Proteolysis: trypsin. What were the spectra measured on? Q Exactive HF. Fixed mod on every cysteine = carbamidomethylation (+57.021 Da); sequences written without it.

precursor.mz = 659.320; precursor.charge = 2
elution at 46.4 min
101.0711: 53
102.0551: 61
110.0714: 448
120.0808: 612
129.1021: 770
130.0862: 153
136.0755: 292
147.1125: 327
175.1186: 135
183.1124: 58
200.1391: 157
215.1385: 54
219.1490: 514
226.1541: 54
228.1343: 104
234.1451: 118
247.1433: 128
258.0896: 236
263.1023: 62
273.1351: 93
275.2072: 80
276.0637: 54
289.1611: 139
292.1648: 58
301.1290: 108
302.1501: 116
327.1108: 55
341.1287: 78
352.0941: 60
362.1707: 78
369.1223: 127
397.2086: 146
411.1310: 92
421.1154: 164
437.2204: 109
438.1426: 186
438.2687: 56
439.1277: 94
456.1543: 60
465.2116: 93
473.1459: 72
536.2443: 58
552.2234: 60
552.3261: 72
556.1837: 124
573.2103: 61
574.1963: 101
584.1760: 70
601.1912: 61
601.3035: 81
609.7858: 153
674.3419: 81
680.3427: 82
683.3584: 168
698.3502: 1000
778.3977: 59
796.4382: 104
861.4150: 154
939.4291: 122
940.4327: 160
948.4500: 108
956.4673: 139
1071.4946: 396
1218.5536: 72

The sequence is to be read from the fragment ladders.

Precursor m/z = 659.320, charge = 2+, neutral mass = 1316.625 Da.

y ladder, read from the C-terminal end, beginning with water plus a proton (19.018):
y1 147.1125: +128.0947 = K
y2 275.2072: +128.0947 = K
y3 438.2687: +163.0615 = Y
y5 683.3584: +245.0897 = a gap (could be M + N, in either order)
y6 796.4382: +113.0798 = L/I
y7 956.4673: +160.0291 = C(+57.02)
y8 1071.4946: +115.0273 = D
y9 1218.5536: +147.0590 = F
End of the y ladder to MH+: 99.08 = V

b series, read from the N-terminus, starting from a proton (1.007):
b2 247.1433: +246.1360 = a gap (could be F + V, in either order)
b3 362.1707: +115.0274 = D

The steps fix VFDCL<gap 245.0897>YKK, where a mass stands for residues that they leave open. Leu and Ile weigh the same, so both are written L.

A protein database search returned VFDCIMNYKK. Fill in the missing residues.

245.0897 Da is MN, whose residues add up to 245.083.
The peptide's calculated mass is 1316.626 Da.

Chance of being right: 99%
Matched peaks:
  147.1125 y1
  275.2072 y2
  438.2687 y3
  683.3584 y5
  796.4382 y6
  956.4673 y7
  1071.4946 y8
  1218.5536 y9
  609.7858 y9^2+
  247.1433 b2
  362.1707 b3
  129.1021 y1-H2O
  130.0862 y1-NH3
  219.1490 a2
  120.0808 imm(F)
  136.0755 imm(Y)